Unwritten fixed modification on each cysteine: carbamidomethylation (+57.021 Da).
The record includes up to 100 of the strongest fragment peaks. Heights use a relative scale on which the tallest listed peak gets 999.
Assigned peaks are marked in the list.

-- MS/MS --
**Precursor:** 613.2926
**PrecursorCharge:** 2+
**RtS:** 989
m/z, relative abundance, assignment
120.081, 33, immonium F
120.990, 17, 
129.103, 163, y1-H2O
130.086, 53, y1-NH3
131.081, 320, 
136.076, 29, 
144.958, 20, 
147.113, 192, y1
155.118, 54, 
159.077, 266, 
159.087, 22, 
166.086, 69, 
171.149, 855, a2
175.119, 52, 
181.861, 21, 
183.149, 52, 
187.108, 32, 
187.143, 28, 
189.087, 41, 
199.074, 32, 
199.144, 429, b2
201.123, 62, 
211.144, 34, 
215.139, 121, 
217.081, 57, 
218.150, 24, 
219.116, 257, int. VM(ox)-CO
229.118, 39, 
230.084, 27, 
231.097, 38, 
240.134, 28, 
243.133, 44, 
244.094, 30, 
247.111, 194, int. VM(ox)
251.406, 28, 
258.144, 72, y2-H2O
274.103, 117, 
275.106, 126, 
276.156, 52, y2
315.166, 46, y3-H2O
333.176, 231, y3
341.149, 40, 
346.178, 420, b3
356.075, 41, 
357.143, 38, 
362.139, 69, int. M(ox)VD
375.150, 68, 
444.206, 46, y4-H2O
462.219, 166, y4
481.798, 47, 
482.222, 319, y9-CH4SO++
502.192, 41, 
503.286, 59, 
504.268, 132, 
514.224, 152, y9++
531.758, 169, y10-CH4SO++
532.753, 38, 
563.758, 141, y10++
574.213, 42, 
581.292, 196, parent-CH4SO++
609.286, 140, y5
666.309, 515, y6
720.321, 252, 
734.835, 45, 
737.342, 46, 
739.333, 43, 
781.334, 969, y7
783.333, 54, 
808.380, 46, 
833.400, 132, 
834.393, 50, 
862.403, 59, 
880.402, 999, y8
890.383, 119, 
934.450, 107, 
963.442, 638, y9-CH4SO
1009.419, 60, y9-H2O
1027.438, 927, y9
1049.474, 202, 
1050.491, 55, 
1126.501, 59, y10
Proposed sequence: VVM(ox)VDGFEGEK
ID confidence: near certain
Modified residues: oxidation on M3
Molecular formula: C53H84N12O19S
Explained intensity: 70%
Backbone bonds with an ion: 10 of 10
Species: Homo sapiens
Precursor neutral mass: 1224.571 Da

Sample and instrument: Origin (species): Homo sapiens. Sample details: run type: fraction series; strain: HEK293; material: cells; fraction: 06. Fragment ions were generated by HCD.